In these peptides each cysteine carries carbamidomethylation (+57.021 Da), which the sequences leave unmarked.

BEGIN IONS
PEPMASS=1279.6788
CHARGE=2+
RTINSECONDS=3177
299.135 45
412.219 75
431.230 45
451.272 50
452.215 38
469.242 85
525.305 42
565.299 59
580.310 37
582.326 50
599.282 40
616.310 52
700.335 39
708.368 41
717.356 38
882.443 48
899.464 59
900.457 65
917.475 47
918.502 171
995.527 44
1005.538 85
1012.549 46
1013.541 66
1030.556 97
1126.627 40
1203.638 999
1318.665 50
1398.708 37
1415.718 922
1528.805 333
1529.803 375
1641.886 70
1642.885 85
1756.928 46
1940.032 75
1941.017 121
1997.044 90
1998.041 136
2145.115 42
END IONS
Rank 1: LSLTFGPSNILPDPTSPLQEYLR (99%)
Formula: C117H184N28O36
Neutral mass: 2557.343 Da
Residues whose order the peaks leave open: L1-F5, P7-N9, P14-T15, P17-L18, Y21-R23
Fragment assignments: 451.27 y3; 580.31 y4; 708.37 y5; 918.50 y7; 1005.54 y8; 1203.64 y10; 1318.67 y11; 1415.72 y12; 1528.81 y13; 1641.89 y14; 1940.03 y17; 1997.04 y18; 917.48 b9; 1030.56 b10; 899.46 b9-H2O; 1012.55 b10-H2O; 1013.54 b10-NH3; 299.14 internal PSN; 412.22 internal PSNI; 525.31 internal PSNIL; 1529.80 y13 13C; 1642.89 y14 13C; 1998.04 y18 13C

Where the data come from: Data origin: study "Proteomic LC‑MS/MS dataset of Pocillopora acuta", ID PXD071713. The sample is from Pocillopora acuta. Recorded for this sample: material: whole larvae (pool of 10); time: planula larva. Digestion was done with trypsin. Recorded with HCD fragmentation (instrument: Q Exactive HF).